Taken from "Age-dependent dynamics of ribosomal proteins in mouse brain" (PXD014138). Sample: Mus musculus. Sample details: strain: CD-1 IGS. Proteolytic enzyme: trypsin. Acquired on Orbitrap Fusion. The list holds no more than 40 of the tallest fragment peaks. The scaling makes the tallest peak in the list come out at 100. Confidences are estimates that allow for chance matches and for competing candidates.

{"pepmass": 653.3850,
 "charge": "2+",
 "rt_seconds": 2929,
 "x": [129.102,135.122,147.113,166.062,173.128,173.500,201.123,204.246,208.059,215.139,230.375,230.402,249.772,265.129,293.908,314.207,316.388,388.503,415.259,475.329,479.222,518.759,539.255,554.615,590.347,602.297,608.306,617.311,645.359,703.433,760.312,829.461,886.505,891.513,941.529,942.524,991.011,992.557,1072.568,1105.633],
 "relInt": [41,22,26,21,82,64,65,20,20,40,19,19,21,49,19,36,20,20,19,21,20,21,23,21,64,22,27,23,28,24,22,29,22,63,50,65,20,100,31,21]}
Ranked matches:
#1 SLLTSTIN[Deamidated]SIKK, probability 0.98
Calculated mass: 1304.7551 Da; Matched intensity: 42%; Bond coverage: 7 of 11; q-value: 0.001; Protein: Unconventional myosin-Va (Myo5a, Q99104); Residues: 1529-1540; Taxon: Mus musculus; Precursor neutral mass: 1304.755 Da
What each peak is:
m/z 129.10: y1-H2O
m/z 147.11: y1
m/z 173.13: a2
m/z 201.12: b2
m/z 314.21: b3
m/z 415.26: b4
m/z 475.33: y4
m/z 590.35: y5
m/z 703.43: y6
m/z 891.51: y8
m/z 992.56: y9
m/z 1105.63: y10